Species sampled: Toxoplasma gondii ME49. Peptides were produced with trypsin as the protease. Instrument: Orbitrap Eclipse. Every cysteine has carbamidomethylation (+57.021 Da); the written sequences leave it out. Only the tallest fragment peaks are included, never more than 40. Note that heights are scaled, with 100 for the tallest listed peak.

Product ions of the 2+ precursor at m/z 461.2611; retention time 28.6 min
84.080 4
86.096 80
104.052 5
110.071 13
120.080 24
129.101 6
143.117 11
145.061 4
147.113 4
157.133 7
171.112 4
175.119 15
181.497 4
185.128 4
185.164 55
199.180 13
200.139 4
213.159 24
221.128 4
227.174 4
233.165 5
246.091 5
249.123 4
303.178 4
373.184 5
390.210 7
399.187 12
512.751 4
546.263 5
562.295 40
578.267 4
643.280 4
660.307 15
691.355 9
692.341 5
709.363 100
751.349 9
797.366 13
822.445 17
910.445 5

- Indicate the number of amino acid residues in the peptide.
  Number of residues: 8.

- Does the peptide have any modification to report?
  No reportable modification.

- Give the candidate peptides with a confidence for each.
  - VLFTASQR (99%)

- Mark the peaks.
  immonium L/I 86.096
immonium F 120.080
y1 175.119
a2 185.164
b2 213.159
FT-CO internal 221.128
FT internal 249.123
y2 303.178
y3-NH3 373.184
y3 390.210
y5 562.295
y6-H2O 691.355
y6-NH3 692.341
y6 709.363
y7 822.445

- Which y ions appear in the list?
  y1, y2, y3, y5, y6 and y7.

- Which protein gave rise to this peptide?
  Ser/Thr phosphatase family protein (TGME49_297650, S8GJY7), residues 508 to 515.

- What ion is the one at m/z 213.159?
  The peak at m/z 213.159 is b2: the first 2 residues (VL), charge 1+.

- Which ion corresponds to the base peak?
  Peak at m/z 709.363, assigned y6: the last 6 residues (FTASQR), charge 1+.